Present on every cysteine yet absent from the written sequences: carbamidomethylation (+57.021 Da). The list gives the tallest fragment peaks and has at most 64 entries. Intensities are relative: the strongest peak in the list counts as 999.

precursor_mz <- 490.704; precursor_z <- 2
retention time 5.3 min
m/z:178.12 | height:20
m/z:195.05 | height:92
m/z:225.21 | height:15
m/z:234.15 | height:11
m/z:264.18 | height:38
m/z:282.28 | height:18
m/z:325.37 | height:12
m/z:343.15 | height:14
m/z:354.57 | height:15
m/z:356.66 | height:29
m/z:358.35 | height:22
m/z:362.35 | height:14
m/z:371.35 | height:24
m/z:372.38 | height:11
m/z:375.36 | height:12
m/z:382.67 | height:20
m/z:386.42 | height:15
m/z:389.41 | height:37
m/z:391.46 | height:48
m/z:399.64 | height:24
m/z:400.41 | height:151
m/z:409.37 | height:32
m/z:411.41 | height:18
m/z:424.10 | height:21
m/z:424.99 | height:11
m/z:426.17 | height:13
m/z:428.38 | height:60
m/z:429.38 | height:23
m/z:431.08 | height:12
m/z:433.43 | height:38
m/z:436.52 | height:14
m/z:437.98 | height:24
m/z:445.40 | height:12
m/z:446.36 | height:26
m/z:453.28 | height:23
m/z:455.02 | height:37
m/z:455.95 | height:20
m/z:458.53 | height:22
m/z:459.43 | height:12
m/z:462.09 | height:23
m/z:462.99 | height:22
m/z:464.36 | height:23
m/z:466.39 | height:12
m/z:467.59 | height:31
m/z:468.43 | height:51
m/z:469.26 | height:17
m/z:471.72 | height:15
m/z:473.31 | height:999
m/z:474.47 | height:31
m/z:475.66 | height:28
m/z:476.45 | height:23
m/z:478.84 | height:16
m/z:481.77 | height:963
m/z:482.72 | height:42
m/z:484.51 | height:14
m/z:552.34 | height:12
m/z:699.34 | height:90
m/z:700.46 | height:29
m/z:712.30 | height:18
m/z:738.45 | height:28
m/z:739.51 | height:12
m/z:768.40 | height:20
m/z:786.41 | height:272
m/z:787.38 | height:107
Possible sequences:
1. GHSNRCSY (confidence 99%)
Modifications: only the fixed ones; Elemental formula: C38H57N15O14S; Calculated monoisotopic mass: 979.3930 Da; Matched intensity: 45%; Bond coverage: 3 of 7; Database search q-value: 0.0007; Measured neutral mass: 979.393 Da; Stretches of unproven order: G1-H2, N4-S7
Fragment matches:
m/z:178.12 | height:20 | label:n/a
m/z:195.05 | height:92 | label:b2
m/z:225.21 | height:15 | label:n/a
m/z:234.15 | height:11 | label:n/a
m/z:264.18 | height:38 | label:b3-H2O
m/z:282.28 | height:18 | label:n/a
m/z:325.37 | height:12 | label:n/a
m/z:343.15 | height:14 | label:n/a
m/z:354.57 | height:15 | label:n/a
m/z:356.66 | height:29 | label:n/a
m/z:358.35 | height:22 | label:n/a
m/z:362.35 | height:14 | label:n/a
m/z:371.35 | height:24 | label:n/a
m/z:372.38 | height:11 | label:n/a
m/z:375.36 | height:12 | label:n/a
m/z:382.67 | height:20 | label:n/a
m/z:386.42 | height:15 | label:n/a
m/z:389.41 | height:37 | label:n/a
m/z:391.46 | height:48 | label:n/a
m/z:399.64 | height:24 | label:n/a
m/z:400.41 | height:151 | label:b7++
m/z:409.37 | height:32 | label:n/a
m/z:411.41 | height:18 | label:n/a
m/z:424.10 | height:21 | label:n/a
m/z:424.99 | height:11 | label:n/a
m/z:426.17 | height:13 | label:n/a
m/z:428.38 | height:60 | label:n/a
m/z:429.38 | height:23 | label:n/a
m/z:431.08 | height:12 | label:n/a
m/z:433.43 | height:38 | label:n/a
m/z:436.52 | height:14 | label:n/a
m/z:437.98 | height:24 | label:n/a
m/z:445.40 | height:12 | label:n/a
m/z:446.36 | height:26 | label:n/a
m/z:453.28 | height:23 | label:n/a
m/z:455.02 | height:37 | label:n/a
m/z:455.95 | height:20 | label:n/a
m/z:458.53 | height:22 | label:n/a
m/z:459.43 | height:12 | label:n/a
m/z:462.09 | height:23 | label:n/a
m/z:462.99 | height:22 | label:n/a
m/z:464.36 | height:23 | label:n/a
m/z:466.39 | height:12 | label:n/a
m/z:467.59 | height:31 | label:n/a
m/z:468.43 | height:51 | label:n/a
m/z:469.26 | height:17 | label:n/a
m/z:471.72 | height:15 | label:n/a
m/z:473.31 | height:999 | label:n/a
m/z:474.47 | height:31 | label:n/a
m/z:475.66 | height:28 | label:n/a
m/z:476.45 | height:23 | label:n/a
m/z:478.84 | height:16 | label:n/a
m/z:481.77 | height:963 | label:parent-H2O++
m/z:482.72 | height:42 | label:n/a
m/z:484.51 | height:14 | label:n/a
m/z:552.34 | height:12 | label:n/a
m/z:699.34 | height:90 | label:y5
m/z:700.46 | height:29 | label:y5 isotope
m/z:712.30 | height:18 | label:n/a
m/z:738.45 | height:28 | label:n/a
m/z:739.51 | height:12 | label:n/a
m/z:768.40 | height:20 | label:y6-H2O
m/z:786.41 | height:272 | label:y6
m/z:787.38 | height:107 | label:y6 isotope

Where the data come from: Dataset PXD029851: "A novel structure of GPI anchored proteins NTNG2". Taxonomy: Homo sapiens. Peptides were produced with chymotrypsin as the protease. Spectrometer: LTQ Orbitrap Velos. Fragment m/z values are accurate only to about 0.5.